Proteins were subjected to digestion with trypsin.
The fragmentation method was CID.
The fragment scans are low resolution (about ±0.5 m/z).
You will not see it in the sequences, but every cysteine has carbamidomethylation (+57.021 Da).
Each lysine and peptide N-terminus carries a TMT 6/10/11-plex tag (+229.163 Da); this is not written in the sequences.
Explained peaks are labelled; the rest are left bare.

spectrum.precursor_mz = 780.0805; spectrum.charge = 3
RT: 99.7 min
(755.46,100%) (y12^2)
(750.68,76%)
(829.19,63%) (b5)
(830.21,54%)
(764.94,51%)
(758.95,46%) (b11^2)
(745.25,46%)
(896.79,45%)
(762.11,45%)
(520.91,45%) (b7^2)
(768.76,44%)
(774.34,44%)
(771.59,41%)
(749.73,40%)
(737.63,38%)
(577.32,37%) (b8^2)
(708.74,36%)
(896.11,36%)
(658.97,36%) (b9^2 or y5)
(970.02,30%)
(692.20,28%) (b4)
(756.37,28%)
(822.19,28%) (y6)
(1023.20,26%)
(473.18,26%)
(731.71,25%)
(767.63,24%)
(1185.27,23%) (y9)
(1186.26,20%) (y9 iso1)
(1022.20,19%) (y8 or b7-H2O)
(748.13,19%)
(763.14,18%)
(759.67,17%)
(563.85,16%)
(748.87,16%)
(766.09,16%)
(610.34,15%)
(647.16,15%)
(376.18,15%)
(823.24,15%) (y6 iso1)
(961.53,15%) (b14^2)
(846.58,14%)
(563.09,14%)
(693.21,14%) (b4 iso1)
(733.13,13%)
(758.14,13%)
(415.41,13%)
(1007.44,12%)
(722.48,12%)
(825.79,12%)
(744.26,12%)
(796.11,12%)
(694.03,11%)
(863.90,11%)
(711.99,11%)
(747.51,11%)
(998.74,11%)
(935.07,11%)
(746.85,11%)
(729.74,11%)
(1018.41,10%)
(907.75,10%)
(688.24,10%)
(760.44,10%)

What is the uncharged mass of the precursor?
It is 2337.220 Da, since (m/z − 1.00728) × 3 gives that value.

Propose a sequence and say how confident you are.
1. FESVHPNIYSIYELLER | secure